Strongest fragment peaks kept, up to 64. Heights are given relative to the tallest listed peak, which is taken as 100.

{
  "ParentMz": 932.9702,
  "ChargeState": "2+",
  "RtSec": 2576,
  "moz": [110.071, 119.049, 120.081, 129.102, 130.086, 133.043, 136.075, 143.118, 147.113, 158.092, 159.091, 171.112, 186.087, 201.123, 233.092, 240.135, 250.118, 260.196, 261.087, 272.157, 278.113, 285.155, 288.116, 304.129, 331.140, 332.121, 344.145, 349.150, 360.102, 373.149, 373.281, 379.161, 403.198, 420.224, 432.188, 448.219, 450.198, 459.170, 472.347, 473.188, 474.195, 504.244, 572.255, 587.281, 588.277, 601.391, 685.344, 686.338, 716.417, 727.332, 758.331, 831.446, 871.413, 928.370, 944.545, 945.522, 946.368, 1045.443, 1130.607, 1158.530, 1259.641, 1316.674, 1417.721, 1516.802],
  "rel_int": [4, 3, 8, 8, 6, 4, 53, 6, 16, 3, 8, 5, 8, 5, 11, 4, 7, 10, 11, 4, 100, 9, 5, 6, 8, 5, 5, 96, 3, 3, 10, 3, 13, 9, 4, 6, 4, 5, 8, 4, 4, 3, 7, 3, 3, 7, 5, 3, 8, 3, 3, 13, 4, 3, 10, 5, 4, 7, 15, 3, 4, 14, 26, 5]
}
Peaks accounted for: {"147.11": "y1 +K", "260.20": "y2 +I", "373.28": "y3 +L", "472.35": "y4 +V", "601.39": "y5 +E", "716.42": "y6 +D", "831.45": "y7 +D", "1130.61": "y9 +WL", "1259.64": "y10 +E", "1316.67": "y11 +G", "1417.72": "y12 +T", "278.11": "b2 +YN", "349.15": "b3 +A", "448.22": "b4 +V", "129.10": "y1-H2O", "130.09": "y1-NH3", "261.09": "b2-NH3", "331.14": "b3-H2O", "332.12": "b3-NH3", "588.28": "b6-H2O", "250.12": "a2", "420.22": "a4", "143.12": "int AV-CO", "158.09": "int NA-CO", "171.11": "int AV", "186.09": "int NA", "201.12": "int VT", "285.16": "int NAV", "288.12": "int TGE", "344.15": "int LDD", "360.10": "int DDE", "373.15": "int GEW", "459.17": "int DDEV", "473.19": "int LDDE", "474.20": "int TGEW", "136.08": "immonium Y", "159.09": "immonium W"}
Ranking:
* YNAVTGEWLDDEVLIK, probability 99%
Mods: none | Molecular formula: C85H129N19O28 | Calculated monoisotopic mass: 1863.9254 Da | Explained intensity: 79% | Bonds covered: 13 of 15 | Protein: Eukaryotic elongation factor 2 kinase (EEF2K, O00418) | Location: 117-132 | Protein's organism: Homo sapiens | Measured neutral mass: 1863.926 Da | Residues the ladder does not order: Y1-N2, W8-L9

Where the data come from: The sample analysed here came from Homo sapiens. Recorded for this sample: run type: fraction series; strain: MHCC97H; material: cells; health: hepatocellular carcinoma; method: Q Exactive, data-dependent LC-MS/MS. The spectra were recorded with HCD fragmentation.